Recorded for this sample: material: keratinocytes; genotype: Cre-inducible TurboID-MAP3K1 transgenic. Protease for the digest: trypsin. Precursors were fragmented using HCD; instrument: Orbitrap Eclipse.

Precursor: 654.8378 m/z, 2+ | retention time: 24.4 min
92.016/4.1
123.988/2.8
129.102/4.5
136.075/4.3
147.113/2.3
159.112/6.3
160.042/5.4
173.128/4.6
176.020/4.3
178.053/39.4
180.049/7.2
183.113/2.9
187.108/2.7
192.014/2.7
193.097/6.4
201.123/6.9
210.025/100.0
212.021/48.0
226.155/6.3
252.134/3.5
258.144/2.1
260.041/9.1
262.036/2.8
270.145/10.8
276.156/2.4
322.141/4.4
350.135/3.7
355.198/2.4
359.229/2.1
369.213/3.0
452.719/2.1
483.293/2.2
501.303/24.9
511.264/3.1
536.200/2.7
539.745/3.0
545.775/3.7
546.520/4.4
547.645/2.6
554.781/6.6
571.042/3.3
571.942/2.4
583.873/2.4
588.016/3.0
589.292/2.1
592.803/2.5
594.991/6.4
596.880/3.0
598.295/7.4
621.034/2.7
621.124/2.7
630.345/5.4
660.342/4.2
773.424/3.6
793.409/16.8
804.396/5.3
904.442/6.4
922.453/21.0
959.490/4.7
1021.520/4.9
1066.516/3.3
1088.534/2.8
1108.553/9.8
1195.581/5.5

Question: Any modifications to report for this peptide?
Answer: Modifications to report: none.

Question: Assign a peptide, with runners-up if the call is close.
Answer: LSSVEYEPKEK - 0.99

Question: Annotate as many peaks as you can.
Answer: y1 147.113; y2 276.156; y4 501.303; y5 630.345; y6 793.409; y7 922.453; y8 1021.520; y8(2+) 511.264; y9 1108.553; y9(2+) 554.781; y10 1195.581; y10(2+) 598.295; b2 201.123; y1-H2O 129.102; y2-H2O 258.144; y4-H2O 483.293; y7-H2O 904.442; y7-H2O(2+) 452.719; y9-H2O(2+) 545.775; y10-H2O(2+) 589.292; b2-H2O 183.113; b3-H2O 270.145; b4-H2O 369.213; a2 173.128; int EPK 355.198; imm(Y) 136.075

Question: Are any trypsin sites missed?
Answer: 1; cleavage was missed after K9.

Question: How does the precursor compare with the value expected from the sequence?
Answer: Theoretical m/z 654.8377; mass error +0.1 ppm.

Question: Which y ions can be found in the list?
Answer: y1, y2, y4, y5, y6, y7, y8, y9 and y10.